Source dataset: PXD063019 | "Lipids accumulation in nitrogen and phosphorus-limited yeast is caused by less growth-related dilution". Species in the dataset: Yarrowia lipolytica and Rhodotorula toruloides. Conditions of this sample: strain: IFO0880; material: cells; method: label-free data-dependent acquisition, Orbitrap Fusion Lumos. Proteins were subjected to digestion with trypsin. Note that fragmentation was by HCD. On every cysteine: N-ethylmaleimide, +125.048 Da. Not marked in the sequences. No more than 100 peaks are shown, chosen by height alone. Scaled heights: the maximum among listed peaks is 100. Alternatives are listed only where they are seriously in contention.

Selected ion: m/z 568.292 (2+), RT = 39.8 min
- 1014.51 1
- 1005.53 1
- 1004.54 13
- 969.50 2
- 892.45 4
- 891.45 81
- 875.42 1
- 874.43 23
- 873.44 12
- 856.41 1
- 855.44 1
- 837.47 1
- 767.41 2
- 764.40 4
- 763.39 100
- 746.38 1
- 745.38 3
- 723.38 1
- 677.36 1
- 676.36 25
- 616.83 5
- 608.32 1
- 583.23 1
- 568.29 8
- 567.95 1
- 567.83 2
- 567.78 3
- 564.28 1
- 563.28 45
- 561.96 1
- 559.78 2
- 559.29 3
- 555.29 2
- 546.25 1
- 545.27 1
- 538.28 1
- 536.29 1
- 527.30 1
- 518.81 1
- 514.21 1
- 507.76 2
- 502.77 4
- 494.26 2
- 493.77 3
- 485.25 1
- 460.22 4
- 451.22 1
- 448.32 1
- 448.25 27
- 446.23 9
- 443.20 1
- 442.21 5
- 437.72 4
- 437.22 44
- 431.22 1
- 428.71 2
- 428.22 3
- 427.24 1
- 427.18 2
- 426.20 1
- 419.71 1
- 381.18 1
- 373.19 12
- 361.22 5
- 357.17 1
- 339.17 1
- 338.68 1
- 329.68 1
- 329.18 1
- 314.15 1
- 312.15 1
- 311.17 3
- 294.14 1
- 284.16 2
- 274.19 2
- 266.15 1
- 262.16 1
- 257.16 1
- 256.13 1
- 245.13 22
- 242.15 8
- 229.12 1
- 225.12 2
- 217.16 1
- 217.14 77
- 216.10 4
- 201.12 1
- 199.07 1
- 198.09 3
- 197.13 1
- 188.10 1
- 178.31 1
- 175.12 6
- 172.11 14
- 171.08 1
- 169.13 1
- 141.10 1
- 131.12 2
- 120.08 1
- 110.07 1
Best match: MLQSIDSSVR (very high)
Chemical formula: C46H82N14O17S
Monoisotopic mass: 1134.5703 Da
Explained intensity: 88%
Cleavages seen: 9 of 9
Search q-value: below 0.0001
Observed mass: 1134.569 Da
Order not fixed by the main ion series: none
Fragment annotation: y7 (763.39), y8 (891.45), a2 (217.14), y5 (563.28), y8-H2O++ (437.22), y4 (448.25), y6 (676.36), y8-NH3 (874.43), b2 (245.13), y9 (1004.54), b3 (373.19), y8-H2O (873.44), y8++ (446.23), LQ internal (242.15), precursor++ (568.29), y1 (175.12), y3 (361.22), b4-H2O (442.21), b4 (460.22), y8 iso1 (892.45), y8-NH3++ (437.72), y9++ (502.77), y7 iso1 (764.40), QS internal (216.10), y7-H2O (745.38), QS-H2O internal (198.09), y9-H2O++ (493.77), precursor-H2O++ (559.29), LQS-H2O internal (311.17), b5-H2O (555.29), y9-NH3++ (494.26), precursor-NH3++ (559.78), y2 (274.19), y5-H2O (545.27), y5 iso1 (564.28), LQS internal (329.18), y6++ (338.68), y6 iso1 (677.36), ID internal (229.12), y8-NH3 iso1 (875.42), y9 iso1 (1005.53), SI internal (201.12), y2-NH3 (257.16), b4-NH3 (443.20), y7-H2O iso1 (746.38), y5-NH3 (546.25), y4-NH3 (431.22), QS-CO internal (188.10)